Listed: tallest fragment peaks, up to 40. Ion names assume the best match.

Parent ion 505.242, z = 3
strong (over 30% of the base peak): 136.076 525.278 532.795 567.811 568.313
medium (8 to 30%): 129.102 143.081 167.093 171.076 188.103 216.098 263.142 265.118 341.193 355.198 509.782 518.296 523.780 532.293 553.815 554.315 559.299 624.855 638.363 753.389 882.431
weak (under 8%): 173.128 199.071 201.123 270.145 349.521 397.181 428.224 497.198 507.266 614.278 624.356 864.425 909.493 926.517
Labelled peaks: 341.19 y(2)+, 428.22 y(3)+, 525.28 y(4)+, 263.14 y(4)++, 638.36 y(5)+, 753.39 y(6)+, 882.43 y(7)+, 216.10 b(2)+, 129.10 y(1)-H2O+, 507.27 y(4)-H2O+, 864.43 y(7)-H2O+, 199.07 b(2)-NH3+, 614.28 b(6)-H2O+, 188.10 a(2)+
Peptide call: NTESTVEDIPSH[+57.0215]K (prob. 75%)

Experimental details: The sample was digested using trypsin. MS2 spectra: HCD, acquired on Orbitrap Exploris 480.